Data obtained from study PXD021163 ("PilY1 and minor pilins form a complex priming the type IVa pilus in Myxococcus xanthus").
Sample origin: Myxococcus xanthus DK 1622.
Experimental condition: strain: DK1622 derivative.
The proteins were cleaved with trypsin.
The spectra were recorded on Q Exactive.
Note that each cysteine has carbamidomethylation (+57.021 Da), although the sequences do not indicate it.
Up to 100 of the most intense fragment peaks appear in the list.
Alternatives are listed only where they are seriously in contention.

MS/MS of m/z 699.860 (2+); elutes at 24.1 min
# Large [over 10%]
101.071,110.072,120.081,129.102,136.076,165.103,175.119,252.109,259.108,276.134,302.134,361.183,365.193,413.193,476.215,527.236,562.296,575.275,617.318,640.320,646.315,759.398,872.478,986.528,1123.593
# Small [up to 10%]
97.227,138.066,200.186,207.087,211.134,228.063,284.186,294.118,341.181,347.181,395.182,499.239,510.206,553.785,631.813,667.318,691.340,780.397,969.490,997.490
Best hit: FQHNLIAVDGER - confident
Mods: none | Elemental formula: C61H95N19O19 | Share of listed intensity explained: 86% | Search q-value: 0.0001
Interpreted peaks:
101.071  immonium Q
110.072  immonium H
120.081  immonium F
175.119  y1
252.109  internal HN
259.108  b2-NH3
276.134  b2
361.183  y3
365.193  internal HNL
395.182  b3-H2O
413.193  b3
476.215  y4
499.239  a4
510.206  b4-NH3
527.236  b4
553.785  y10-NH3++
562.296  y10++
575.275  y5
617.318  y11-H2O++
640.320  b5
646.315  y6
691.340  precursor-NH3++
759.398  y7
872.478  y8
969.490  y9-NH3
986.528  y9
1123.593  y10